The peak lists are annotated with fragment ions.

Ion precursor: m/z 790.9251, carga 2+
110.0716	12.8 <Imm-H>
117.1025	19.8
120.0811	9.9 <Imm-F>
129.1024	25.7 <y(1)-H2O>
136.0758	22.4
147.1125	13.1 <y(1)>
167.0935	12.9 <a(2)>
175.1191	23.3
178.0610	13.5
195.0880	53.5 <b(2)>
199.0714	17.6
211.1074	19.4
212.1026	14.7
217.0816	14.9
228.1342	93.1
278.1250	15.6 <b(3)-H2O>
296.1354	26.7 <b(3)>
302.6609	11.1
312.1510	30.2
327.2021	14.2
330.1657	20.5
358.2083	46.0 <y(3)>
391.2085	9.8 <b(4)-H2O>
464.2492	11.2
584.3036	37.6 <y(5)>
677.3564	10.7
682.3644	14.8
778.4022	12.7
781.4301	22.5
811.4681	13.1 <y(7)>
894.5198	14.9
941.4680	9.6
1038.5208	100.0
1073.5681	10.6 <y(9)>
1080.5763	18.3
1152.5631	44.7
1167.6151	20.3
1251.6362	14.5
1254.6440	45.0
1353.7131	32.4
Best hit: GHTLVDFKVPEPNK (high, 98%)
PTMs: none
Chemical formula: C72H113N19O21
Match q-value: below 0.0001
Protein: Fatty acid amide hydrolase 1 (EmuJ_000743700, A0A068YC55)
Organism: Echinococcus multilocularis
Neutral mass: 1579.836 Da
Order not shown by the fragments: G1-H2, L4-V5, D6-F7, K8-V9, P10-E11, P12-N13
Probable second peptide in the scan: ESIVNPYTNVTTSR [z=2] - 175.12 y(1), 217.08 b(2), 330.17 b(3), 464.25 y(4), 677.36 y(6), 778.40 y(7), 941.47 y(8), 1038.52 y(9), 1152.56 y(10), 1251.64 y(11)

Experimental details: Organism: Echinococcus multilocularis. The proteins had been digested by trypsin. Fragmentation mode: HCD.